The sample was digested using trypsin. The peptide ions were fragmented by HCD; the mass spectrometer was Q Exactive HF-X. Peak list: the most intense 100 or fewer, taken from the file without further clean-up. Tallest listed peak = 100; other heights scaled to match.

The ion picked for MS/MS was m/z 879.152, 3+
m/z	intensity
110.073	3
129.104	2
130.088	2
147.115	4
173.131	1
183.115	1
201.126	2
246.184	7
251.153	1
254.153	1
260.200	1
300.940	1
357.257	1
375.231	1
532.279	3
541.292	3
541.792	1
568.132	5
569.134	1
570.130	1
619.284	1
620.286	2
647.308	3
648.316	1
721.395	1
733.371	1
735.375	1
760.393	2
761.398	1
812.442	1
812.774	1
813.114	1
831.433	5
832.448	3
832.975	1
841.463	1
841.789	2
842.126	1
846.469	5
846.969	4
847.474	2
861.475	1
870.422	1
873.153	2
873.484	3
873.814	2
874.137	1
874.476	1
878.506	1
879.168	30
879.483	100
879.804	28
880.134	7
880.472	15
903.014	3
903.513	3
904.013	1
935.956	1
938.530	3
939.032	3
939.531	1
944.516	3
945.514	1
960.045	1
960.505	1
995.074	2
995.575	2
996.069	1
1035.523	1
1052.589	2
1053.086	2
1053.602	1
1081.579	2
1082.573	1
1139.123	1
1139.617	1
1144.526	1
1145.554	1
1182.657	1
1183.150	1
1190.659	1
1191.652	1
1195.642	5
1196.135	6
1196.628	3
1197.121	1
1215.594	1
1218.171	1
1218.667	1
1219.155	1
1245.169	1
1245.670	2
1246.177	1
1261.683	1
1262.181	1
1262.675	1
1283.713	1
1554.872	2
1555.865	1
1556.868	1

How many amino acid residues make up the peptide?
The peptide is 25 residues long.

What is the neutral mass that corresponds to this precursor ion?
That works out to 2634.434 Da: (m/z − 1.00728) × 3.

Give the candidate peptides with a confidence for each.
#1 ISASTQESRPILTGIHLALN[+0.9840]GNDVK (very high, 99%)

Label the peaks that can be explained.
m/z 110.073: imm H
m/z 129.104: y1-H2O
m/z 130.088: y1-NH3
m/z 147.115: y1
m/z 173.131: a2
m/z 183.115: b2-H2O
m/z 201.126: b2
m/z 246.184: y2
m/z 251.153: internal IH
m/z 254.153: b3-H2O
m/z 532.279: y5
m/z 541.292: y10++
m/z 541.792: y10++ 13C
m/z 647.308: y6
m/z 648.316: y6 13C
m/z 721.395: b14++
m/z 760.393: y7
m/z 761.398: y7 13C
m/z 812.442: y23+++
m/z 812.774: y23+++ 13C
m/z 813.114: y23+++ 13C2
m/z 831.433: y8
m/z 846.469: b16++
m/z 846.969: b16++ 13C
m/z 847.474: b16++ 13C2
m/z 873.153: prec-H2O+++
m/z 873.484: prec-H2O+++ 13C
m/z 873.814: prec-H2O+++ 13C2
m/z 903.014: b17++
m/z 903.513: b17++ 13C
m/z 904.013: b17++ 13C2
m/z 938.530: b18++
m/z 939.032: b18++ 13C
m/z 939.531: b18++ 13C2
m/z 944.516: y9
m/z 945.514: y9 13C
m/z 960.045: y18++
m/z 995.074: b19++
m/z 995.575: b19++ 13C
m/z 996.069: b19++ 13C2
m/z 1052.589: b20++
m/z 1053.086: b20++ 13C
m/z 1081.579: y10
m/z 1139.123: y21++
m/z 1139.617: y21++ 13C
m/z 1195.642: b23++
m/z 1196.135: b23++ 13C
m/z 1196.628: b23++ 13C2
m/z 1197.121: b23++ 13C3
m/z 1218.171: y23++
m/z 1218.667: y23++ 13C
m/z 1245.169: b24++
m/z 1245.670: b24++ 13C
m/z 1246.177: b24++ 13C2
m/z 1261.683: y24++
m/z 1262.181: y24++ 13C
m/z 1262.675: y24++ 13C2
m/z 1283.713: b12
m/z 1554.872: b15
m/z 1555.865: b15 13C
m/z 1556.868: b15 13C2